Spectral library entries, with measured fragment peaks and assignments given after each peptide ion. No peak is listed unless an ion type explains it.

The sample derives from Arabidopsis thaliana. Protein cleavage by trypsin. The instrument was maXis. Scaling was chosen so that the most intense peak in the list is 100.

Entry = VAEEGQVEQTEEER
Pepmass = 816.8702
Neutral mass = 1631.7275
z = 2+
m/e | Rel. Int. | assignment
---: | ---: | ---:
429.197 | 41 | b4
614.280 | 51 | b6
658.782 | 25 | y11-NH3²⁺
663.287 | 47 | y5
713.338 | 26 | b7
767.330 | 26 | y13²⁺
791.352 | 33 | y6
807.866 | 38 | precursor-H2O²⁺
808.351 | 28 | precursor-NH3²⁺
920.393 | 100 | y7
1019.463 | 43 | y8
1147.527 | 25 | y9
1204.553 | 48 | y10
1333.582 | 44 | y11
1462.641 | 42 | y12
Confidence: confident, 99%

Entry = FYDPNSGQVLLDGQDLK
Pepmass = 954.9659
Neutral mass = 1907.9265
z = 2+
m/e | Rel. Int. | assignment
---: | ---: | ---:
260.197 | 21 | y2
426.164 | 23 | b3
560.300 | 27 | y5
675.331 | 26 | y6
742.388 | 100 | y14²⁺
770.403 | 22 | y7-H2O
788.420 | 53 | y7
799.901 | 35 | y15²⁺
901.502 | 22 | y8
1008.441 | 15 | b9
1185.656 | 24 | y11
1483.769 | 17 | y14
Confidence: confident, 99%